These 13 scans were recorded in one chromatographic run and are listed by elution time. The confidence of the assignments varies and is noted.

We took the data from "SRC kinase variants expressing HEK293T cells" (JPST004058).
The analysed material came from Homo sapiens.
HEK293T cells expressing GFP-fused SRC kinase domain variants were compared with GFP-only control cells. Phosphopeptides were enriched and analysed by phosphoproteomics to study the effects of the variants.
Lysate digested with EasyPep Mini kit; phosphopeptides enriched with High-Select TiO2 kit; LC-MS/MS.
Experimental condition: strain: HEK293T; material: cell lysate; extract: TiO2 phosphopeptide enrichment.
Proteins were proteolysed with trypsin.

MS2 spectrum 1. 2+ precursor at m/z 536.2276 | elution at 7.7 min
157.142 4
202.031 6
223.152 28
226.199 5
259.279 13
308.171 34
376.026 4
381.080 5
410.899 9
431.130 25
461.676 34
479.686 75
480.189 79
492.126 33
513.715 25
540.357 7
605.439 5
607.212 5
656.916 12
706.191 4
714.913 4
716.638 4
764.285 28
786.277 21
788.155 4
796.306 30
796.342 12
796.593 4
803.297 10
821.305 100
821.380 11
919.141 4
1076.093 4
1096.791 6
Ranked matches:
1) IHGAY[Phospho]SSEK - very likely, 95%
Formula: C43H67N12O18P
Backbone bonds with an ion: 4 of 8
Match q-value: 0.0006
Measured neutral mass: 1070.441 Da
Peak identities:
- 764.285: y6
- 821.305: y7
- 479.686: y8^2+
- 308.171: b3
- 796.306: b7
- 803.297: y7-18
- 223.152: a2
- 480.189: y8^2+ isotope

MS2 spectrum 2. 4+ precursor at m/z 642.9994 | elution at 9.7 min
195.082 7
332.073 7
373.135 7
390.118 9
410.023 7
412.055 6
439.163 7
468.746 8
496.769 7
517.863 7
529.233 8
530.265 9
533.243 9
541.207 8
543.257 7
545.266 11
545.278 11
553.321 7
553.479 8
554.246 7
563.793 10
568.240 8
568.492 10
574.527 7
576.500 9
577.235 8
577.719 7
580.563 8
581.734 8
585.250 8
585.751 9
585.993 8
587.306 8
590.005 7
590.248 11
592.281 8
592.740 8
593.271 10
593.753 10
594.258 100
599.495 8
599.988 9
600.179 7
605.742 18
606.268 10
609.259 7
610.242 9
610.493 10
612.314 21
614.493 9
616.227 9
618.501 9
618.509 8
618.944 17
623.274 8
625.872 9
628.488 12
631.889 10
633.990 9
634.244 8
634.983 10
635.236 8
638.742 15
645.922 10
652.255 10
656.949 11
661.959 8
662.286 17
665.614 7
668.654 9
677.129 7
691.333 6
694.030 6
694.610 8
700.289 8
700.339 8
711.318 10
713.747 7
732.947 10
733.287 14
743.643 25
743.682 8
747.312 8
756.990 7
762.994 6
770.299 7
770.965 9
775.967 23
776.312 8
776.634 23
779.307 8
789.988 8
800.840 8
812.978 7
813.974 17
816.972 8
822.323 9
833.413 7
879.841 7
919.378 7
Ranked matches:
1) NEEDEGHSNS[Phospho]S[Phospho]PRHSEAATAQR - toss-up, 45%
2) NEEDEGHS[Phospho]NSS[Phospho]PRHSEAATAQR - long shot, 35%
3) NEEDEGHS[Phospho]NS[Phospho]SPRHSEAATAQR - long shot, 5%
Localization is not certain.
Measured neutral mass: 2567.968 Da
Peak identities (top candidate):
- 833.413: y8
- 563.793: y10^2+
- 612.314: y11^2+
- 779.307: y13^2+
- 879.841: y15^2+
- 694.610: y18^3+
- 732.947: y19^3+
- 775.967: y20^3+
- 373.135: b3
- 770.299: y13-18^2+
- 600.179: b5-17
- 618.501: prec-98^4+
- 638.742: prec-17^4+
- 733.287: y19^3+ isotope

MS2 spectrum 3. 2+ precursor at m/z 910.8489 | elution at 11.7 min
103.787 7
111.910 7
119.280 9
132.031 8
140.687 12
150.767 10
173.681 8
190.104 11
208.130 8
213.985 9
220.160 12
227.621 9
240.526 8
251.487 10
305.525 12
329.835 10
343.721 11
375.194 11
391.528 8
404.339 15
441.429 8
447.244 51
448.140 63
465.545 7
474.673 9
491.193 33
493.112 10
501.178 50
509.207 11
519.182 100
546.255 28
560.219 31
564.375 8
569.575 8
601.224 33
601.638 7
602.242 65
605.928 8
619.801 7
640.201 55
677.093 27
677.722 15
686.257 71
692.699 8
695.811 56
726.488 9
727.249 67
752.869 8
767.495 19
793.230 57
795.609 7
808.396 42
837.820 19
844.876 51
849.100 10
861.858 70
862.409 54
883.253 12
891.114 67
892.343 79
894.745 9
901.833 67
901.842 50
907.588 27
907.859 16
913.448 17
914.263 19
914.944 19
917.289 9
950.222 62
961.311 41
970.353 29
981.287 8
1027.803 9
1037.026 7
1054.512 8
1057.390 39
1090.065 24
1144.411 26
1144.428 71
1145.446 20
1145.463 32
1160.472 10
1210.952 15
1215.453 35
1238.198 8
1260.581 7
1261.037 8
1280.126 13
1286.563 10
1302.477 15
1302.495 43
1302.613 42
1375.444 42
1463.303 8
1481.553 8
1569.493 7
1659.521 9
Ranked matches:
1) MSDNASASSGSDQGPSS[Phospho]R - toss-up, 40%
2) MSDNASASSGSDQGPS[Phospho]SR - toss-up, 40%
3) MSDNASASSGS[Phospho]DQGPSSR - long shot, 5%
Localization is not certain.
Measured neutral mass: 1819.683 Da
Peak identities (top candidate):
- 970.353: y9
- 1057.390: y10
- 1144.428: y11
- 1215.453: y12
- 1302.495: y13
- 448.140: b4
- 519.182: b5
- 501.178: b5-18
- 861.858: prec-98^2+
- 901.833: prec-18^2+

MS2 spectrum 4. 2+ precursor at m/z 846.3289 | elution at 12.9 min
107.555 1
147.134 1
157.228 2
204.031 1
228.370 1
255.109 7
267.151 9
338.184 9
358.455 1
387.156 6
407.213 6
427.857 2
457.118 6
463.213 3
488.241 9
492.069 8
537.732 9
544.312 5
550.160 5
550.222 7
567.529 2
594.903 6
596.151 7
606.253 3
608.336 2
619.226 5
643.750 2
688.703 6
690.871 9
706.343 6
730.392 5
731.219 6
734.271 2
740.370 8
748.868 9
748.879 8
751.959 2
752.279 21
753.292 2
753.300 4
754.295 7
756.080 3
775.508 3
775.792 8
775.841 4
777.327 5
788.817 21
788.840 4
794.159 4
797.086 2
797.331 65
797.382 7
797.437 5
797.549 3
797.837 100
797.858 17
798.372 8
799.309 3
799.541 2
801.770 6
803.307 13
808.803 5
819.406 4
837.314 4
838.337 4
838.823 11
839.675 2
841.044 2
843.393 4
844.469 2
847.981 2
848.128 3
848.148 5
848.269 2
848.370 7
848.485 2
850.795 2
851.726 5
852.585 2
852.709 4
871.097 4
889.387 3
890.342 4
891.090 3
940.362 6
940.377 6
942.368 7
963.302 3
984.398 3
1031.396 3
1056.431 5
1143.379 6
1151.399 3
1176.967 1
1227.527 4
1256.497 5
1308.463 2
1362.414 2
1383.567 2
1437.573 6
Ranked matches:
1) DRDYSDHPSGGSY[Phospho]R - likely, 75%
2) DRDYSDHPSGGS[Phospho]YR - long shot, 10%
Localization is not certain.
Measured neutral mass: 1690.643 Da
Peak identities (top candidate):
- 619.226: y5
- 803.307: y7
- 940.362: y8
- 788.817: y13^2+
- 387.156: b3
- 550.222: b4
- 752.279: b6
- 255.109: b2-17
- 734.271: b6-18
- 1256.497: b12-18
- 797.331: prec-98^2+
- 837.314: prec-18^2+

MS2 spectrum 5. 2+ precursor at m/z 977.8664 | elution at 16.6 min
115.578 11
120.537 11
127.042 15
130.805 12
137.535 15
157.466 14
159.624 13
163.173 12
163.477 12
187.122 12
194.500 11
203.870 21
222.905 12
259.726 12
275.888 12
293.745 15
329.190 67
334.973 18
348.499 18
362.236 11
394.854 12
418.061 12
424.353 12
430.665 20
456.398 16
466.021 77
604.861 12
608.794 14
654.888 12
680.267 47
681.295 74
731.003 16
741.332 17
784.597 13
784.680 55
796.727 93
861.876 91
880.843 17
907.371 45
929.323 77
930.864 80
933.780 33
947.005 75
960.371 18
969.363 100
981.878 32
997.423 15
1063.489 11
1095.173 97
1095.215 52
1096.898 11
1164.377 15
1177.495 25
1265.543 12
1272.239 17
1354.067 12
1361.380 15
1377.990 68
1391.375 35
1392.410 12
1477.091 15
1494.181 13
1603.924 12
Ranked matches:
1) METVSNAS[Phospho]SSSNPSS[Phospho]PGR - long shot, 15%
2) MET[Phospho]VSNASSSSNPSS[Phospho]PGR - long shot, 10%
3) METVS[Phospho]NASSSSNPSS[Phospho]PGR - long shot, 10%
4) METVSNASS[Phospho]SSNPSS[Phospho]PGR - long shot, 5%
Localization is not certain.
Measured neutral mass: 1953.718 Da
Peak identities (top candidate):
- 329.190: y3
- 680.267: y6
- 1177.495: b12-98
- 969.363: prec-17^2+

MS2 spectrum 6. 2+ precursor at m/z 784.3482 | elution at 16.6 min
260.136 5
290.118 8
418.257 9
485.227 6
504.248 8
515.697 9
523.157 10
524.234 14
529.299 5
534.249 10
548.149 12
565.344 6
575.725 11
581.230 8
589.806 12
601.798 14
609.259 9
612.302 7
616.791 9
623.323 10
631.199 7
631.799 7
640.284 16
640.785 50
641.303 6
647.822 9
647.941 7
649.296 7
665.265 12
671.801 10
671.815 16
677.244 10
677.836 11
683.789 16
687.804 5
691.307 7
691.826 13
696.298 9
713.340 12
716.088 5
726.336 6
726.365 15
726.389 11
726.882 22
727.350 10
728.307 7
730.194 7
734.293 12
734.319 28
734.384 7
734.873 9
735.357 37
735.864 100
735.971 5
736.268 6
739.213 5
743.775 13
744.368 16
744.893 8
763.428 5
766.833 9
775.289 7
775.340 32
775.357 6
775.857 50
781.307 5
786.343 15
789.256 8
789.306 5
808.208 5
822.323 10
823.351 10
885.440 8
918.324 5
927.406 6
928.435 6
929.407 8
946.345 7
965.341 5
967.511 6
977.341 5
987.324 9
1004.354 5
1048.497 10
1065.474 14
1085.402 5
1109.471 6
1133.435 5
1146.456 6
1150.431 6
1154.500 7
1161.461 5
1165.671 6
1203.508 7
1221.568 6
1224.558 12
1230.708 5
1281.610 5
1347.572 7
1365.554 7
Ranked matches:
1) WTSQHS[Phospho]NTQTLGK - very likely, 90%
2) WTSQHSNT[Phospho]QTLGK - long shot, 5%
Localization is not certain.
Formula: C63H99N20O25P
Backbone bonds with an ion: 5 of 12
Measured neutral mass: 1566.682 Da
Peak identities (top candidate):
- 1065.474: y9
- 640.785: y11^2+
- 691.307: y12^2+
- 640.284: b5
- 1150.431: b9
- 575.725: b9^2+
- 529.299: y5-17
- 524.234: y9-18^2+
- 823.351: b7-98
- 1004.354: b8-18
- 260.136: a2
- 735.357: prec-98^2+
- 775.340: prec-18^2+

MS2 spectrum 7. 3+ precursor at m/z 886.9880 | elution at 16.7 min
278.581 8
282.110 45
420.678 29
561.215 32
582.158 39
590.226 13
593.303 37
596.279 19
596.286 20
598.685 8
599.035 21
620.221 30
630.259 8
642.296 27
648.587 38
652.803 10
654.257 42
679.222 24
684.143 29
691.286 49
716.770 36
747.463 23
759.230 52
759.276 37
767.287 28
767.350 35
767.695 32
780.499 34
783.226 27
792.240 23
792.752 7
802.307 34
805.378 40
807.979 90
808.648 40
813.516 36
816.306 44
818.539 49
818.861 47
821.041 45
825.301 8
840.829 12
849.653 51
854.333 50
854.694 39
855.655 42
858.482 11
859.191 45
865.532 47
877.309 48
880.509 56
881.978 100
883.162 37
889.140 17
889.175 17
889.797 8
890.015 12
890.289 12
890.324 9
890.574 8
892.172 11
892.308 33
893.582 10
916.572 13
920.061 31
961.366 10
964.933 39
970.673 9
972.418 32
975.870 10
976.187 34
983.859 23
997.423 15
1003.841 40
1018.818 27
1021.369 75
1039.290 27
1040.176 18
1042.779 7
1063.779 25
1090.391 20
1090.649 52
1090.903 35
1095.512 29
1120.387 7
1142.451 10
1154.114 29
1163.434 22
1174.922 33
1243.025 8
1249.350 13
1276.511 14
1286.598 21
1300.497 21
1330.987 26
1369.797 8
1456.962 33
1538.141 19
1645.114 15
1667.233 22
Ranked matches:
1) DYSDHPSGGSY[Phospho]RDSYES[Phospho]YGNSR - long shot, 20%
2) DYSDHPSGGSY[Phospho]RDSY[Phospho]ESYGNSR - long shot, 15%
3) DYSDHPSGGSYRDSY[Phospho]ES[Phospho]YGNSR - long shot, 15%
Localization is not certain.
Measured neutral mass: 2657.942 Da
Peak identities (top candidate):
- 596.279: y5
- 892.308: y7
- 1021.369: y17^2+
- 802.307: b7
- 759.276: b13^2+
- 620.221: y10-18^2+
- 854.333: prec-98^3+

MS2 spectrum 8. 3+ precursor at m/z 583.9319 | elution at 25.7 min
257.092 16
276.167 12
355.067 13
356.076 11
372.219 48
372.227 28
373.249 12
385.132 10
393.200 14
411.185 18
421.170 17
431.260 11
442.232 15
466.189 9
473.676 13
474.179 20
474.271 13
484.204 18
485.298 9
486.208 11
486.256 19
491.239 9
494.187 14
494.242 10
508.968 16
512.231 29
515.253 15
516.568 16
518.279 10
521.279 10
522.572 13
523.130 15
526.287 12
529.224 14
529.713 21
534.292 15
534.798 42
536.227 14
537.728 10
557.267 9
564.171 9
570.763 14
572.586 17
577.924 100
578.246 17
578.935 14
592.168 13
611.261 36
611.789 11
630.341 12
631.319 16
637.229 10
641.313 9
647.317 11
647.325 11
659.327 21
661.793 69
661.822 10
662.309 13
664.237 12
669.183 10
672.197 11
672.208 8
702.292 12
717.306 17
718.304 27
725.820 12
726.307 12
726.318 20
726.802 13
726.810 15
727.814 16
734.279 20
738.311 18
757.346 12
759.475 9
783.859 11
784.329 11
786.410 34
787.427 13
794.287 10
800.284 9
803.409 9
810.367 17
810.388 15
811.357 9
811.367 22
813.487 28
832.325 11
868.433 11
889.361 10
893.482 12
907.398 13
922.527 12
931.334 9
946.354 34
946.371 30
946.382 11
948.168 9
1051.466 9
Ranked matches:
1) QGLETFKPDY[Phospho]SEQK - near certain, 99%
Formula: C74H113N18O29P
Backbone bonds with an ion: 9 of 13
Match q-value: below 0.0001
Measured neutral mass: 1748.774 Da
Peak identities:
- 491.239: y4
- 734.279: y5
- 946.354: y7
- 473.676: y7^2+
- 537.728: y8^2+
- 611.261: y9^2+
- 661.793: y10^2+
- 726.307: y11^2+
- 811.357: y13^2+
- 738.311: b12^2+
- 529.224: y8-17^2+
- 717.306: y11-18^2+
- 411.185: b4-17
- 512.231: b5-17
- 786.410: b7-18
- 442.232: b8-18^2+
- 577.924: prec-18^3+
- 578.246: prec-17^3+
- 474.271: int. TFKP
- 726.802: y11^2+ isotope
- 726.810: y11^2+ isotope

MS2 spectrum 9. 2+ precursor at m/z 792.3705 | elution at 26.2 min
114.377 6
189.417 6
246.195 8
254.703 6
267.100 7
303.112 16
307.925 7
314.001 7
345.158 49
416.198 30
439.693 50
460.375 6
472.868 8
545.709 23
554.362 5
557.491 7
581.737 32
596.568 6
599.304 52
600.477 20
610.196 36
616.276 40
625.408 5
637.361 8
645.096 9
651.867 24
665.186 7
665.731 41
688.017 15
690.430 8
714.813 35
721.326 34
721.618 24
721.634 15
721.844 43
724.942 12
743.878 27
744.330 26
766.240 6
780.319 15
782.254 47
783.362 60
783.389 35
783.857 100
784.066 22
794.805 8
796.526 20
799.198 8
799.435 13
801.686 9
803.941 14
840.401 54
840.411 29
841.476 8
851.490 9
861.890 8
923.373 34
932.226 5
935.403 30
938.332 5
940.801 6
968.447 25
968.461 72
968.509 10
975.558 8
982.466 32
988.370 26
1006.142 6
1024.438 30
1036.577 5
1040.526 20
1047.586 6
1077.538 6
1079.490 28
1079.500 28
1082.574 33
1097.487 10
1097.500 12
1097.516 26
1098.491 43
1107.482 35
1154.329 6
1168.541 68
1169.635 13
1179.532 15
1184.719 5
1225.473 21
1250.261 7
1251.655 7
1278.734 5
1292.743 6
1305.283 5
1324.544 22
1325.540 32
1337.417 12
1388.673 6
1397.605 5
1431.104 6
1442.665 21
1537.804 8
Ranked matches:
1) AAC[Carbamidomethyl]IAEQY[Phospho]HTVLK - near certain, 99%
Formula: C66H107N18O23PS
Backbone bonds with an ion: 8 of 12
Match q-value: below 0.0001
Measured neutral mass: 1582.726 Da
Peak identities:
- 840.401: y6
- 968.461: y7
- 1097.500: y8
- 1168.541: y9
- 721.326: y11^2+
- 303.112: b3
- 416.198: b4
- 616.276: b6
- 744.330: b7
- 1225.473: b10
- 1324.544: b11
- 1079.490: y8-18
- 783.362: prec-18^2+
- 783.857: prec-17^2+
- 345.158: int. AC[Carbamidomethyl]I
- 1325.540: b11 isotope

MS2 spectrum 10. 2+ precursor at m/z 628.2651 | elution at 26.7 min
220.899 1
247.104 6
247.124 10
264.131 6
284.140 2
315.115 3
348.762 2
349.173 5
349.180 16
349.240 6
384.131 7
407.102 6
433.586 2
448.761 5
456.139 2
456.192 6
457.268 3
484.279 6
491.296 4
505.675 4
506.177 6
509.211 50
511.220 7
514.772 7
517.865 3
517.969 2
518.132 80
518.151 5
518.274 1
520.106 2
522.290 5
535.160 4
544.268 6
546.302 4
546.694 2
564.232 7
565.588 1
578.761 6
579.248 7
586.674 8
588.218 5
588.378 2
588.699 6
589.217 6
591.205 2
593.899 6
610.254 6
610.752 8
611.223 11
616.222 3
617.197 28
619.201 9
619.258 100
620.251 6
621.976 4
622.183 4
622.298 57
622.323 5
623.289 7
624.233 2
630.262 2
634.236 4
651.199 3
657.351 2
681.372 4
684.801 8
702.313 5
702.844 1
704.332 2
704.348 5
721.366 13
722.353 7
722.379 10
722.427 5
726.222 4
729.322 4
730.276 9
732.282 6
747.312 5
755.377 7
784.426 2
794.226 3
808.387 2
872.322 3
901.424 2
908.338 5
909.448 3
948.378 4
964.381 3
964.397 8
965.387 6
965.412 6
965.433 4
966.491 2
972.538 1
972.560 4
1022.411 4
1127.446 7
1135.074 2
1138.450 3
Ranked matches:
1) QYY[Phospho]VLC[Carbamidomethyl]SSR - near certain, 99%
Formula: C51H79N14O19PS
Backbone bonds with an ion: 6 of 8
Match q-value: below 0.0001
Measured neutral mass: 1254.516 Da
Peak identities:
- 349.180: y3
- 509.211: y4
- 622.298: y5
- 721.366: y6
- 964.397: y7
- 1127.446: y8
- 564.232: y8^2+
- 535.160: b3
- 634.236: b4
- 747.312: b5
- 704.332: y6-17
- 518.132: b3-17
- 616.222: b4-18
- 617.197: b4-17
- 730.276: b5-17
- 264.131: a2
- 619.258: prec-18^2+
- 407.102: int. YY[Phospho]
- 456.192: int. Y[Phospho]VL

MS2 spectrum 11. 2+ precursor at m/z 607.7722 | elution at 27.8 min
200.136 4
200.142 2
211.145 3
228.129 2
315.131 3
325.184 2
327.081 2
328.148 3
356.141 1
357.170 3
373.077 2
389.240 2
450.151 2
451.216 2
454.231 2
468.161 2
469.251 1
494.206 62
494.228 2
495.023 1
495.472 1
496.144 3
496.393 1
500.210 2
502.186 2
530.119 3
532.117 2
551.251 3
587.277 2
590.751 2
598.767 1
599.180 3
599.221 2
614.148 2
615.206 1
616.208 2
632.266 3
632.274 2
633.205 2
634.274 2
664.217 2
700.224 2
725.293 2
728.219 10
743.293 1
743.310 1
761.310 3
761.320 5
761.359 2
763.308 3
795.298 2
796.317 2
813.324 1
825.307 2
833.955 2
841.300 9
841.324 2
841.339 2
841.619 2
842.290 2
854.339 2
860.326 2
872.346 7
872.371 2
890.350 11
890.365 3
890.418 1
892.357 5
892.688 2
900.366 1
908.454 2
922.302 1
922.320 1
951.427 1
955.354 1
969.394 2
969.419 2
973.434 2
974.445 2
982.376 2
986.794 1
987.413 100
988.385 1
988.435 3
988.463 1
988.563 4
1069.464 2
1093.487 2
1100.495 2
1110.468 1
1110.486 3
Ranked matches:
1) NLPEEY[Phospho]ELK - near certain, 99%
Formula: C51H80N11O21P
Backbone bonds with an ion: 7 of 8
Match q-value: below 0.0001
Measured neutral mass: 1213.530 Da
Peak identities:
- 389.240: y3
- 632.266: y4
- 761.310: y5
- 890.350: y6
- 987.413: y7
- 494.206: y7^2+
- 1100.495: y8
- 325.184: b3
- 454.231: b4
- 955.354: b7
- 743.293: y5-18
- 872.346: y6-18
- 969.394: y7-18
- 200.142: a2
- 598.767: prec-18^2+
- 211.145: int. LP
- 373.077: int. EY[Phospho]
- 615.206: int. EY[Phospho]EL
- 728.219: int. PEEY[Phospho]E
- 841.300: int. PEEY[Phospho]EL

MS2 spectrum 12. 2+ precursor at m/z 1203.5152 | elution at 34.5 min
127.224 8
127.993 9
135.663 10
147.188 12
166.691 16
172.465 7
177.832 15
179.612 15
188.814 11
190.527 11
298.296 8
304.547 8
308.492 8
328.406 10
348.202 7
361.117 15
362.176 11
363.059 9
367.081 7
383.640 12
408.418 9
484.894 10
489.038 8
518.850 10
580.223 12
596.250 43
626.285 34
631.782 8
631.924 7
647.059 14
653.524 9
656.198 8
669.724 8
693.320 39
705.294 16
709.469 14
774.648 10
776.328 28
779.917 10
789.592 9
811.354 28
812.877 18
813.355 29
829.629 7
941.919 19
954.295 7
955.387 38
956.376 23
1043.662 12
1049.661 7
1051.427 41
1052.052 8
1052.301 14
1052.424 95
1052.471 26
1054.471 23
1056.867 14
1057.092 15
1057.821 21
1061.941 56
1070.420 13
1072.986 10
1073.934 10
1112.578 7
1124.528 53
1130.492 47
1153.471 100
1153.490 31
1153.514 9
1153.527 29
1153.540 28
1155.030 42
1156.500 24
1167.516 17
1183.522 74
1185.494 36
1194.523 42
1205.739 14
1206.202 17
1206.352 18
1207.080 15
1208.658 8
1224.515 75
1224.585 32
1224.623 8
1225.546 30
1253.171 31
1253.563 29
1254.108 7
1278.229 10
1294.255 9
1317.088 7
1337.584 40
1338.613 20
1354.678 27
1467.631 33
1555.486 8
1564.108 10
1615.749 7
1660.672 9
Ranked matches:
1) SASSYSDIEEIATPDSSAPSS[Phospho]PK - long shot, 30%
2) SASSYSDIEEIATPDSS[Phospho]APSSPK - long shot, 25%
3) SASSYSDIEEIATPDSSAPS[Phospho]SPK - long shot, 20%
4) SASSYSDIEEIATPDS[Phospho]SAPSSPK - long shot, 15%
Localization is not certain.
Measured neutral mass: 2405.016 Da
Peak identities (top candidate):
- 955.387: y9
- 1052.424: y10
- 1153.471: y11
- 1224.515: y12
- 1337.584: y13
- 811.354: b8
- 1253.563: b12
- 1051.427: b10-18
- 1194.523: prec-18^2+

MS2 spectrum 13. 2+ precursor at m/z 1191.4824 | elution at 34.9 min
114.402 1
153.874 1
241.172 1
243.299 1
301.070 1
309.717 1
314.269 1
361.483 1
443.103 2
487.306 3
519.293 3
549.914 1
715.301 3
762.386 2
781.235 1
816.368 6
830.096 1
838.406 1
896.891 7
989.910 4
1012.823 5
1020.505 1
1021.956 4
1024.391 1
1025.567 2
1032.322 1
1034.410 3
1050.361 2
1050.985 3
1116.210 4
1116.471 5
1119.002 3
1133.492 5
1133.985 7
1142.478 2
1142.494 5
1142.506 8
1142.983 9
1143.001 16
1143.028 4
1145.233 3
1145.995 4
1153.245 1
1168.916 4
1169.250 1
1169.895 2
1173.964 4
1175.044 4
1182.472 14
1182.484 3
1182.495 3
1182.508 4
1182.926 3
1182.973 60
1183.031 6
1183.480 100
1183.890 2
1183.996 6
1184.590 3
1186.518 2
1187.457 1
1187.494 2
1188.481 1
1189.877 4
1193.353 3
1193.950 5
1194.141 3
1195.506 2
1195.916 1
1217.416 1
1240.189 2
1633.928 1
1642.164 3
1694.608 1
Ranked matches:
1) QDKPMDTS[Phospho]VLS[Phospho]EEGGEPFQK - likely, 80%
2) QDKPMDT[Phospho]SVLS[Phospho]EEGGEPFQK - long shot, 10%
Localization is not certain.
Measured neutral mass: 2380.950 Da
Peak identities (top candidate):
- 519.293: y4
- 762.386: y7
- 1187.457: y10
- 715.301: b6
- 816.368: b7
- 1195.506: b10
- 1142.494: prec-98^2+
- 1182.484: prec-18^2+
- 1182.973: prec-17^2+
- 1183.480: prec-17^2+ isotope